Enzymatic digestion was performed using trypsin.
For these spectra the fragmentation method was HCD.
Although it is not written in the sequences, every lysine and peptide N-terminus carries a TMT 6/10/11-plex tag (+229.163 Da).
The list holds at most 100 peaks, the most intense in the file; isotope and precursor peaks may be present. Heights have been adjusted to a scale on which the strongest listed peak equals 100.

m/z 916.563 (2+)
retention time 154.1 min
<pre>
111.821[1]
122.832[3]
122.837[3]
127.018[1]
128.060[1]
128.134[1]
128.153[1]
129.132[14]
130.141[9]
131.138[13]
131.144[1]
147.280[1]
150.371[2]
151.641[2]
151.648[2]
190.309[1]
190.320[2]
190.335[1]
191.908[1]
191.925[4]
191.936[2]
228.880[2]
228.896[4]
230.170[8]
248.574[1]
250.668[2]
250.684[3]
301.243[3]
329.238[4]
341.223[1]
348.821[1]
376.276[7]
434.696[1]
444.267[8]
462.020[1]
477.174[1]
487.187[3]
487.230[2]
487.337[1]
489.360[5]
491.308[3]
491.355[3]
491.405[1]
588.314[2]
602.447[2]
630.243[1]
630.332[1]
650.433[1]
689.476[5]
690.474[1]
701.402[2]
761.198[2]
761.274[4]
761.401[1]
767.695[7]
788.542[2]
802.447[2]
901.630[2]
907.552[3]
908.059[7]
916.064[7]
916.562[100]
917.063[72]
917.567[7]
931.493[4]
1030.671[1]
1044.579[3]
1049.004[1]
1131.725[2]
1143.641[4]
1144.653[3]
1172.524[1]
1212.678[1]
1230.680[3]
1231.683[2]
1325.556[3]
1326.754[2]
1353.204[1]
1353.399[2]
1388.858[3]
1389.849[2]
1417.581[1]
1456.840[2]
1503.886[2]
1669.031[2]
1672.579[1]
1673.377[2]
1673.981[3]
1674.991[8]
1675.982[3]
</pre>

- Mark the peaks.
  916.562 p²⁺, 917.063 p²⁺ M+1, 129.132 reporter ion, 131.138 reporter ion, 130.141 reporter ion, 230.170 tag ion, 444.267 b2, 376.276 y1, 917.567 p²⁺ M+2, 908.059 p-NH3²⁺, 689.476 y4, 489.360 y2, 329.238 b1, 931.493 b7, 1143.641 b9, 1388.858 y11, 1044.579 b8, 907.552 p-H2O²⁺, 301.243 a1, 1144.653 b9 M+1, 1230.680 b10, 1503.886 y12, 602.447 y3, 901.630 y6, 588.314 b4, 701.402 b5, 1456.840 b12, 802.447 b6, 788.542 y5, 1231.683 b10 M+1, 1389.849 y11 M+1, 1131.725 y8, 1030.671 y7, 690.474 y4 M+1, 1212.678 b10-H2O, 128.134 reporter ion, 131.144 reporter ion

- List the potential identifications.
  VDGSLTELVSILK (confident)